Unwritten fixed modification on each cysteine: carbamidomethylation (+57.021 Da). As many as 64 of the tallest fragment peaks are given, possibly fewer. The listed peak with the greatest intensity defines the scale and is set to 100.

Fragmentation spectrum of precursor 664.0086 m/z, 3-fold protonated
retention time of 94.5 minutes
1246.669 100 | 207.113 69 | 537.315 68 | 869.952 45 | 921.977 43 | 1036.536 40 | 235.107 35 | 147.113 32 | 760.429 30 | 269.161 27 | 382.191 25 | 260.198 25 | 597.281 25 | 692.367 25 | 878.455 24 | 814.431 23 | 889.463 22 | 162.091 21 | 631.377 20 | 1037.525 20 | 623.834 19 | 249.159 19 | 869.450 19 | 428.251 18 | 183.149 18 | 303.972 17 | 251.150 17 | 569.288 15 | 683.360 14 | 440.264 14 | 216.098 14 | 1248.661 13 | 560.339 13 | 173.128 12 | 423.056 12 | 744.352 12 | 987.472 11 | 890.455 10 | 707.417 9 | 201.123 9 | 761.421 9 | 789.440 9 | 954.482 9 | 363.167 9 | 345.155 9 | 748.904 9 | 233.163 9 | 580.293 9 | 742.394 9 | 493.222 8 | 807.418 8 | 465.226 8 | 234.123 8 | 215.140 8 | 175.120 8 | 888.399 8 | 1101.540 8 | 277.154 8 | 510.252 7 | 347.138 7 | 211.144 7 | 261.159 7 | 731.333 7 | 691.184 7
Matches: {"FSQMLHPIFEEASNVIK": "99%"}
Error: +0.5 ppm | Share of listed intensity explained: 63% | From protein: Endoplasmic reticulum resident protein 44 (ERP44, Q3T0L2) | Position in protein: 60-76 | Organism: Bos taurus | Order not fixed by the main ion series: P7-I8, S13-V15
Interpreted peaks: {"147.113": "y1", "260.198": "y2", "560.339": "y5", "631.377": "y6", "760.429": "y7", "889.463": "y8", "1036.536": "y9", "1246.669": "y11", "623.834": "y11²⁺", "692.367": "y12²⁺", "748.904": "y13²⁺", "814.431": "y14²⁺", "878.455": "y15²⁺", "921.977": "y16²⁺", "235.107": "b2", "363.167": "b3", "744.352": "b6", "954.482": "b8", "1101.540": "b9", "510.252": "y9-NH3²⁺", "683.360": "y12-H2O²⁺", "869.450": "y15-H2O²⁺", "869.952": "y15-NH3²⁺", "345.155": "b3-H2O", "207.113": "a2", "183.149": "internal PI-CO", "211.144": "internal PI", "216.098": "internal SQ", "251.150": "internal LH", "261.159": "internal IF", "347.138": "internal SQM", "382.191": "internal MLH"}

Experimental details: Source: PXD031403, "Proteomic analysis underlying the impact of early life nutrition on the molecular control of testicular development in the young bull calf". The sample is from Bos taurus. Experimental condition: material: testes parenchyma. Digestion enzyme: trypsin. Fragmentation was carried out by HCD, with Q Exactive as the instrument.